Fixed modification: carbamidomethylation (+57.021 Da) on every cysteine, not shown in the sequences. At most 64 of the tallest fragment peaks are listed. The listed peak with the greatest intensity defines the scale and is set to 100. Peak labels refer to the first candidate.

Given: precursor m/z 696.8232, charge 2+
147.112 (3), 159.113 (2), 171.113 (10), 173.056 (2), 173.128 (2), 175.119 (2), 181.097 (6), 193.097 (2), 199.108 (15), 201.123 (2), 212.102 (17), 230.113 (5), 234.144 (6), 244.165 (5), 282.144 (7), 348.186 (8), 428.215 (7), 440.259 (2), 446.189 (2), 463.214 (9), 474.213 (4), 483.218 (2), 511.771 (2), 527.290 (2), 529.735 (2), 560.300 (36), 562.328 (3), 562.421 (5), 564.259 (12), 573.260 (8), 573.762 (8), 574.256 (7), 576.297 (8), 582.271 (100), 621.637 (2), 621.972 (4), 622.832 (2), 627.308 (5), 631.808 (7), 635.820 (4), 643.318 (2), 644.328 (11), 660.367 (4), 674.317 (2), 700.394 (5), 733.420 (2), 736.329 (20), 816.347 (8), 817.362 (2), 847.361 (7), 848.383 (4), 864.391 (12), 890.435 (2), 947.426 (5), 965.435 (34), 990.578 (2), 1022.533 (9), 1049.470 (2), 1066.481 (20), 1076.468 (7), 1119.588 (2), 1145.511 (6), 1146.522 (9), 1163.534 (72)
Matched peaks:
147.11,y(1) +K
234.14,y(2) +S
348.19,y(3) +N
463.21,y(4) +D
576.30,y(5) +L
736.33,y(6) +C
864.39,y(7) +Q
965.44,y(8) +T
483.22,y(8) 2+
1066.48,y(9) +T
1163.53,y(10) +P
582.27,y(10) 2+
631.81,y(11) 2+ +V
230.11,b(2) +(carb)-SV
428.22,b(4) +PT
446.19,y(4)-NH3
847.36,y(7)-NH3
947.43,y(8)-H2O
474.21,y(8)-H2O 2+
573.26,y(10)-H2O 2+
573.76,y(10)-NH3 2+
212.10,b(2)-H2O
171.11,internal-PT-CO
181.10,internal-PT-H2O
199.11,internal-PT
Ranking:
#1 (carb)-SVPTTQCLDNSK (prob. 0.99)
Calculated mass: 1391.6351 Da; Mass error: -2.3 ppm; Residues whose order the peaks leave open: none

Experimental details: The biological source of the sample is Homo sapiens. Conditions of this sample: strain: NB4; material: cells; medium: RPMI-1640; method: label-free nanoLC-MS/MS, Q Exactive, Top10 HCD. Proteins were digested with trypsin. The method of fragmentation was HCD.